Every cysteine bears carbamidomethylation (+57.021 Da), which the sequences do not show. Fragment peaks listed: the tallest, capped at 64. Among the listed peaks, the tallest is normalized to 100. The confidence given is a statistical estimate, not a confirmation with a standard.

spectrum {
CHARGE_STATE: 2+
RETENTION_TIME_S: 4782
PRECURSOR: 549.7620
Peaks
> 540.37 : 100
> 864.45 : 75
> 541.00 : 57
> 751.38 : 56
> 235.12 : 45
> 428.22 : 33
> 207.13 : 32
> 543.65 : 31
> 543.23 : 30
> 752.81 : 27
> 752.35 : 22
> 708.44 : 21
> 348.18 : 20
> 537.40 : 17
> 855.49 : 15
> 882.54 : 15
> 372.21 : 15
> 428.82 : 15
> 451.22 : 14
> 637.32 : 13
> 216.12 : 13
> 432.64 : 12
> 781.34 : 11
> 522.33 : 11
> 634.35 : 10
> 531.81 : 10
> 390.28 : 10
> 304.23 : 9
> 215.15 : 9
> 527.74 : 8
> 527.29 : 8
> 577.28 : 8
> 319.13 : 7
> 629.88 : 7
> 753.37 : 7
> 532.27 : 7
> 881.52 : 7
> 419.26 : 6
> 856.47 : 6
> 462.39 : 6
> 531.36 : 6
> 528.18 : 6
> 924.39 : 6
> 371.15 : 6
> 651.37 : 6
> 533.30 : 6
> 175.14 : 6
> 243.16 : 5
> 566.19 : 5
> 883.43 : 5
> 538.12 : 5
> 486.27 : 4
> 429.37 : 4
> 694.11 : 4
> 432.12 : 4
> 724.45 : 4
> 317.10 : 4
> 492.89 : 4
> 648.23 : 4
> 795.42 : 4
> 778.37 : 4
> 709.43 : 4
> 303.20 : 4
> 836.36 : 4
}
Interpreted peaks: y1 175.14, a2 207.13, b2 235.12, y2 304.23, y5++ 319.13, b3 348.18, y3 451.22, b4 462.39, y4 522.33, precursor-H2O++ 540.37, b5 577.28, y5 637.32, b6 648.23, y6 751.38, y6 M+1 752.35, b7-NH3 778.37, b7 795.42, y7 864.45, b8 924.39
Sequence: SFINDAFER
Confidence: 0.99
Chemical formula: C49H71N13O16
Monoisotopic mass: 1097.5142 Da
Mass error: -4.3 ppm
Measured neutral mass: 1097.509 Da
Residues whose order the peaks leave open: S1-F2

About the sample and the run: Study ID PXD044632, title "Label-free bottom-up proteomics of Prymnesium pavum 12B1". The sample derives from Prymnesium parvum. Recorded for this sample: strain: 12B1; material: lyophilized cell pellet; extract: tryptic peptides (urea/SDS lysate). Protein digestion was performed with trypsin. MS instrument: Orbitrap Fusion | fragmentation: CID. MS2 resolution: low (0.5 m/z tolerance).